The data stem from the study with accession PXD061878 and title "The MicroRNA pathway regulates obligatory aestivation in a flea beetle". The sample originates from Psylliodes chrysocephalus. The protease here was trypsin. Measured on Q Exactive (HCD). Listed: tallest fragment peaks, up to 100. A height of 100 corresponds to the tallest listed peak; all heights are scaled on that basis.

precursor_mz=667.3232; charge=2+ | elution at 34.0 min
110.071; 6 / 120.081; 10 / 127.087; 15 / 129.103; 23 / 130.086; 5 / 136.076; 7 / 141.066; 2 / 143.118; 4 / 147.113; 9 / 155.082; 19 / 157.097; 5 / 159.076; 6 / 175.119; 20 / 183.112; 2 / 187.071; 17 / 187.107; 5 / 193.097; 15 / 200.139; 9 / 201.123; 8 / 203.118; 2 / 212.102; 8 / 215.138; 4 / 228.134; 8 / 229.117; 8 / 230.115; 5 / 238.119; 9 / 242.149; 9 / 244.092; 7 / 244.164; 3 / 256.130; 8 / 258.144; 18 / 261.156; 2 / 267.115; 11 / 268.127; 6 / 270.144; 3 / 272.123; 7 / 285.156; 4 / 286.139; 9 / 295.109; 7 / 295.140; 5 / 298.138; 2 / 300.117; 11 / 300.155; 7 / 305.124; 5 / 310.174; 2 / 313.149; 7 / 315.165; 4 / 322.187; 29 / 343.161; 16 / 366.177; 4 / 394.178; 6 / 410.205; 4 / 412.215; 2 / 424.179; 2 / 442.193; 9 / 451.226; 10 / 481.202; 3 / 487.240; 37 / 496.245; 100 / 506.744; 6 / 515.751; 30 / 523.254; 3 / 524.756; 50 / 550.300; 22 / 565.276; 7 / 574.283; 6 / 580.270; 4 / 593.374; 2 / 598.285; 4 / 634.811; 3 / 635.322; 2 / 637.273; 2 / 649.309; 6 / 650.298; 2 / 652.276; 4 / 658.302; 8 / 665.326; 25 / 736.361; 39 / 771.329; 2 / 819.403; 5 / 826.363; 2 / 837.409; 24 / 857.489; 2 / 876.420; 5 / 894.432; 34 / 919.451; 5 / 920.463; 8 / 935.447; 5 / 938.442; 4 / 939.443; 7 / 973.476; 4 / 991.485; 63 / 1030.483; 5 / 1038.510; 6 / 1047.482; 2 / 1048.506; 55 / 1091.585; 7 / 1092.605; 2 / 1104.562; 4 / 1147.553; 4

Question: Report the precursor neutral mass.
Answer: Mass (neutral) 1332.632 Da, computed as (m/z − 1.00728) × 2.

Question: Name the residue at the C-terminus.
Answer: Residue: arginine (R).

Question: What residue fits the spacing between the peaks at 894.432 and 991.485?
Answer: A difference of 97.053 is observed; it matches proline (P), residue mass 97.053.

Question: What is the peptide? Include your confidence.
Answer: ADVGPGTADVEFR
Confidence: near certain, 99%
Other candidates: nothing close

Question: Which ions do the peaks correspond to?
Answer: immonium F = 120.081; int(GP-CO) = 127.087; int(VG-CO) = 129.103; int(GP) = 155.082; int(VG) = 157.097; a2 = 159.076; y1 = 175.119; b2 = 187.071; int(VE-CO) = 201.123; int(GPG) = 212.102; int(VE) = 229.117; int(GTA) = 230.115; int(PGT-H2O) = 238.119; int(PGT) = 256.130; a3 = 258.144; b3-H2O = 268.127; int(DVG) = 272.123; b3 = 286.139; int(GPGT) = 313.149; a4 = 315.165; y2 = 322.187; b4 = 343.161; y7-H2O^2 = 410.205; int(PGTAD) = 442.193; y3 = 451.226; y9-H2O^2 = 487.240; y9^2 = 496.245; y10-H2O^2 = 515.751; y10^2 = 524.756; y4 = 550.300; b7-H2O = 580.270; b7 = 598.285; y5 = 665.326; y6 = 736.361; y7-H2O = 819.403; y7 = 837.409; y8-H2O = 876.420; y8 = 894.432; y9-H2O = 973.476; y9 = 991.485; y10 = 1048.506

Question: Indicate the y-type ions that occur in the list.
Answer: y1, y2, y3, y4, y5, y6, y7, y8, y9 and y10.